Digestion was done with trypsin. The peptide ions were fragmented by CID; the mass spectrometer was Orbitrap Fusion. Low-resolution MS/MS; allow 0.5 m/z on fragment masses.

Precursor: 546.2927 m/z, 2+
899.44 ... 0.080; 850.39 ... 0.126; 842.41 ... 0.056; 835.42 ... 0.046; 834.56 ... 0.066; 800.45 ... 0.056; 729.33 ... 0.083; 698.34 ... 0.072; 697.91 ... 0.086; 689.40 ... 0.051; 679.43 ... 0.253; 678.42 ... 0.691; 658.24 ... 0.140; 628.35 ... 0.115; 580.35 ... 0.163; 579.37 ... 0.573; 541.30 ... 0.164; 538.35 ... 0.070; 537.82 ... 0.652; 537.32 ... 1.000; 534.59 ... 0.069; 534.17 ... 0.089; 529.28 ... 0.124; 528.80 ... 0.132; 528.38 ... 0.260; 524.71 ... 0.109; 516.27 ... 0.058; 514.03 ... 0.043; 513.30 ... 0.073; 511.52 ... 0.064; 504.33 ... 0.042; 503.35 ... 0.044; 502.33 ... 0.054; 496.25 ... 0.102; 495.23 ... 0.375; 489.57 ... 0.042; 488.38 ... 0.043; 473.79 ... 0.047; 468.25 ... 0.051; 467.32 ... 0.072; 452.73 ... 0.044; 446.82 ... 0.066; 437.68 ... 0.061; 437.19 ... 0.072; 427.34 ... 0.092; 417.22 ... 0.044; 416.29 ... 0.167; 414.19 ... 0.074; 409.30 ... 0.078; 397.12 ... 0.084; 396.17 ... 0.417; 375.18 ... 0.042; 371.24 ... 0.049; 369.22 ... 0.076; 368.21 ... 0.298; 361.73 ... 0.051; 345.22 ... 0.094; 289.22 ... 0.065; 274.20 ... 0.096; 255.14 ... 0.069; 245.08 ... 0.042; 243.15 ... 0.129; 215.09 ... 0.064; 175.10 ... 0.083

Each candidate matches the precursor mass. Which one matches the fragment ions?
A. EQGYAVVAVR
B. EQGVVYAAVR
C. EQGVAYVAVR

B.

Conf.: 99%
Peaks accounted for: 175.10 (y1) | 274.20 (y2) | 345.22 (y3) | 396.17 (b4-H2O) | 414.19 (b4) | 416.29 (y4) | 417.22 (y4 M+1) | 495.23 (b5-H2O) | 513.30 (b5) | 537.32 (precursor-H2O++) | 579.37 (y5) | 580.35 (y5 M+1) | 678.42 (y6) | 679.43 (y6 M+1) | 729.33 (b7-H2O) | 800.45 (b8-H2O) | 834.56 (y8) | 835.42 (y8 M+1) | 899.44 (b9-H2O)